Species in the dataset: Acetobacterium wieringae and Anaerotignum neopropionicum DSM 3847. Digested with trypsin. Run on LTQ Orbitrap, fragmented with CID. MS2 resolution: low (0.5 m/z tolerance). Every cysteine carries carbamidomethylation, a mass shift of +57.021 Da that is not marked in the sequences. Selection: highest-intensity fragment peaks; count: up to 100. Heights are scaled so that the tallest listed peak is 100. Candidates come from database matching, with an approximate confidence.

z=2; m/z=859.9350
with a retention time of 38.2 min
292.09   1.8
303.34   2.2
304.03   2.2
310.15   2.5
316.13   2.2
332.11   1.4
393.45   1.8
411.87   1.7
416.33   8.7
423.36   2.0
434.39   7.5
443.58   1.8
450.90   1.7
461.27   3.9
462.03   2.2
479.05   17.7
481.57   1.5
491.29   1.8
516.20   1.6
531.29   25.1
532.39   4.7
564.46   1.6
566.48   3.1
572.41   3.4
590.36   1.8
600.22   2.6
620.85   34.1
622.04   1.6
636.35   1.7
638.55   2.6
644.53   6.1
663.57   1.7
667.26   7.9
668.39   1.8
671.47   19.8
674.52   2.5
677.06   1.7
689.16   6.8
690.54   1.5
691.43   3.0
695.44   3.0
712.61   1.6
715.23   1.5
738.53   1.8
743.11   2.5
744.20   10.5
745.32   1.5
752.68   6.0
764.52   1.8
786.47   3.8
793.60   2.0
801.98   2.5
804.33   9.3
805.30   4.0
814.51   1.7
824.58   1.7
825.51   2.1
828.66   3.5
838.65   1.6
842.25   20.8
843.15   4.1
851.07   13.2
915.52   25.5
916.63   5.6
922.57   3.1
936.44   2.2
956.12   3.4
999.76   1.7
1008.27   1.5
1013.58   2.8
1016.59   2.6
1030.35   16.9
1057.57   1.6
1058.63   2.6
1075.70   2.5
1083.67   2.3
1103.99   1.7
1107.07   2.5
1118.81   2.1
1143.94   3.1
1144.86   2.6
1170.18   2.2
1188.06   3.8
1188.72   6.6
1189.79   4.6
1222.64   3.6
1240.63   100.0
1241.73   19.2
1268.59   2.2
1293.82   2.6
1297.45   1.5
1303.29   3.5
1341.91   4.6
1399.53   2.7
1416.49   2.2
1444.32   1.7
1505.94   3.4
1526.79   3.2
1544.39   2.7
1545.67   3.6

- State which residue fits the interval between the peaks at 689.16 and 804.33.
  The peaks are 115.17 apart, matching aspartate (D) with residue mass 115.03.

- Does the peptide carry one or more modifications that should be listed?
  None.

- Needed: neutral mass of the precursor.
  1717.855 Da; that is (m/z − 1.00728) times 2.

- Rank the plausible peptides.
  VDYTPLDGDVIDLQR (high)

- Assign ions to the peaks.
  303.34 is y2, 416.33 is y3, 461.27 is b4-H2O, 479.05 is b4, 531.29 is y4, 532.39 is y4 M+1, 572.41 is y10++, 620.85 is y11++, 644.53 is y5, 671.47 is b6-H2O or y12++, 689.16 is b6, 786.47 is b7-H2O, 804.33 is b7, 805.30 is b7 M+1, 851.07 is p-H2O++, 915.52 is y8, 916.63 is y8 M+1, 1013.58 is y9-NH3, 1030.35 is y9, 1188.72 is b11, 1189.79 is b11 M+1, 1222.64 is y11-H2O, 1240.63 is y11, 1241.73 is y11 M+1, 1416.49 is b13, 1526.79 is b14-H2O